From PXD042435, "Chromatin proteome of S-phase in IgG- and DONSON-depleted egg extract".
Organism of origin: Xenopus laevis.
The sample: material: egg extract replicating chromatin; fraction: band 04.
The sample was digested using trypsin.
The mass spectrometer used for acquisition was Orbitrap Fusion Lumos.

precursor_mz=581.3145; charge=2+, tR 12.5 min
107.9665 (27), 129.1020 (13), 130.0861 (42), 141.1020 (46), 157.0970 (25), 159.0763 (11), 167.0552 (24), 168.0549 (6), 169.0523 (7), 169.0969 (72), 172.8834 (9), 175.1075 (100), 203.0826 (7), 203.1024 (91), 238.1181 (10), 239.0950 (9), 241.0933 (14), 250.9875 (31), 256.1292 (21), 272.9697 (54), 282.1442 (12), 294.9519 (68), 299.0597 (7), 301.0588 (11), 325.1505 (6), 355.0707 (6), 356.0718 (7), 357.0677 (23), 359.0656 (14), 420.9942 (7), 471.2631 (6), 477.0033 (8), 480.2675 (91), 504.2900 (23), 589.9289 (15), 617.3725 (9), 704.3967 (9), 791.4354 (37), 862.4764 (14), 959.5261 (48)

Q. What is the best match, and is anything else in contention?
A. TTPASSISNRK
Estimated confidence: 0.99
Next best: n/a

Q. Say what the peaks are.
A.
a2 175.1075
y9++ 480.2675
b2 203.1024
int. PA 169.0969
y9 959.5261
int. PA-CO 141.1020
y1-NH3 130.0861
y7 791.4354
y4 504.2900
int. PAS 256.1292
y8 862.4764
y1-H2O 129.1020
b3-H2O 282.1442
int. AS 159.0763
int. PAS-H2O 238.1181
y5 617.3725
y9-H2O++ 471.2631